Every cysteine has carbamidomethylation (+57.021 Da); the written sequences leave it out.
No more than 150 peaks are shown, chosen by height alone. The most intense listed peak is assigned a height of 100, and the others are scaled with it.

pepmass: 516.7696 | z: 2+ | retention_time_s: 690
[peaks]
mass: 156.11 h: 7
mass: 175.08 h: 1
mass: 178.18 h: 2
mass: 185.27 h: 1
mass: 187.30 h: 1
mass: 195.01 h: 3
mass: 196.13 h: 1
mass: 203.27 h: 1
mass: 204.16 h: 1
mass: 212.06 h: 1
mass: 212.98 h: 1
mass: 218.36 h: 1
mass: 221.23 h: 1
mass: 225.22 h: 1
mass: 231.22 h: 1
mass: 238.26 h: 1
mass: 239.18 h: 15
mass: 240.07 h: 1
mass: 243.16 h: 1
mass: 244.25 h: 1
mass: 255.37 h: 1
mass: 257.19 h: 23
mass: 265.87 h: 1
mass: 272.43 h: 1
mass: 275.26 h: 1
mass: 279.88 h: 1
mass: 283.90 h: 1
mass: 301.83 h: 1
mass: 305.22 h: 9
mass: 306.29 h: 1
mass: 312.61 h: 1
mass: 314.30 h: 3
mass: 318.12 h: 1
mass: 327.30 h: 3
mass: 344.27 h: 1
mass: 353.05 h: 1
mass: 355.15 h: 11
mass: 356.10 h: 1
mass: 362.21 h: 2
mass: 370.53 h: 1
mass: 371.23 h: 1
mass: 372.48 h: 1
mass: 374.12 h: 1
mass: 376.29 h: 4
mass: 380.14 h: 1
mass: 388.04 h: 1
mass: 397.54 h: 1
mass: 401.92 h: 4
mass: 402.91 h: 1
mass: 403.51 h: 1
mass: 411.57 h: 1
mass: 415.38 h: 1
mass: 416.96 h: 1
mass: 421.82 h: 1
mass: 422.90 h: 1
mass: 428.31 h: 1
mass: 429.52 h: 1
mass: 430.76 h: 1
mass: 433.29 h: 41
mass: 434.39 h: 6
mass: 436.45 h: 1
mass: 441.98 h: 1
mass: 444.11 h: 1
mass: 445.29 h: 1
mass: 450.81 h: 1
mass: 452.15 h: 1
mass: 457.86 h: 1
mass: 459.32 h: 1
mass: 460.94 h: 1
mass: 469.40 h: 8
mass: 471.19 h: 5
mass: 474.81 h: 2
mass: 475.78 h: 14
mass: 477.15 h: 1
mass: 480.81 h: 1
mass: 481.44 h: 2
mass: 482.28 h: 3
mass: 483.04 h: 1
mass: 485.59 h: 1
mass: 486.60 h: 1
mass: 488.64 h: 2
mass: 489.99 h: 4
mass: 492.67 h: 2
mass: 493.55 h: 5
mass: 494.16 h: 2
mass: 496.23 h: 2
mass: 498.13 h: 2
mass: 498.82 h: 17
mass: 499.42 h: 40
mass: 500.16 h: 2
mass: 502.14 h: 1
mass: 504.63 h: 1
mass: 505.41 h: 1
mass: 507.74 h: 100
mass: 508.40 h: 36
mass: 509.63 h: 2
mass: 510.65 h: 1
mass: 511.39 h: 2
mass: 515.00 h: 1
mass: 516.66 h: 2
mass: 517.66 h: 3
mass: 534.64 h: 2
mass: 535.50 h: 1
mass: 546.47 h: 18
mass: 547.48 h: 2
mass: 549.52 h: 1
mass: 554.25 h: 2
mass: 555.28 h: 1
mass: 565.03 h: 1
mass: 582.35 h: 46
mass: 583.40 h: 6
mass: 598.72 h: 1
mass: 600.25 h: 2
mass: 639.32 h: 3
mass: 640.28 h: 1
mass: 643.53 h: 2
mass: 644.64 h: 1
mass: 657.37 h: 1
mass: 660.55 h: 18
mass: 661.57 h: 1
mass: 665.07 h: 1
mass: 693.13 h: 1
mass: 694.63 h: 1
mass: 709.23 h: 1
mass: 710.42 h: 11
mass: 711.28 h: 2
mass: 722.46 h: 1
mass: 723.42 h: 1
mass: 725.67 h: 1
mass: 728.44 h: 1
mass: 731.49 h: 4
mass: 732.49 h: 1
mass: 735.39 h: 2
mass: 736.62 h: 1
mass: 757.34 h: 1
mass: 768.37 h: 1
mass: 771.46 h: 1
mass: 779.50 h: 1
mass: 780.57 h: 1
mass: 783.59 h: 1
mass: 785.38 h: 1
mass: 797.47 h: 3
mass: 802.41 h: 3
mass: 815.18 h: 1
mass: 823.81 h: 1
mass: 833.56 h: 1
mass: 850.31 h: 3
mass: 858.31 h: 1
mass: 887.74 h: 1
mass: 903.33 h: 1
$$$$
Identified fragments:
| m/z | ion |
|---|---|
| 305.22 | y3 +SAK |
| 376.29 | y4 +A |
| 433.29 | y5 +G |
| 546.47 | y6 +I |
| 660.55 | y7 +N |
| 731.49 | y8 +A |
| 802.41 | y9 +A |
| 401.92 | y9^2 |
| 355.15 | b4-H2O |
| 469.40 | b5-H2O |
| 582.35 | b6-H2O |
| 639.32 | b7-H2O |
| 710.42 | b8-H2O |
| 797.47 | b9-H2O |
| 507.74 | p-H2O^2 |
| 356.10 | b4-H2O isotope |
| 434.39 | y5 isotope |
| 547.48 | y6 isotope |
| 640.28 | b7-H2O isotope |
| 661.57 | y7 isotope |
| 711.28 | b8-H2O isotope |
| 732.49 | y8 isotope |
Best hit: ETAANIGASAK (confidence 99%)
Formula: C42H73N13O17 | Precursor error: -0.1 ppm | Explained intensity: 50% | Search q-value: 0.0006 | Residues the ladder does not order: E1-T2, S9-K11

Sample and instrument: Experimental condition: organism: Glycine max (soybean). Protease used: trypsin. The spectra were recorded on LTQ Orbitrap. Expect fragment mass errors of up to 0.5 m/z.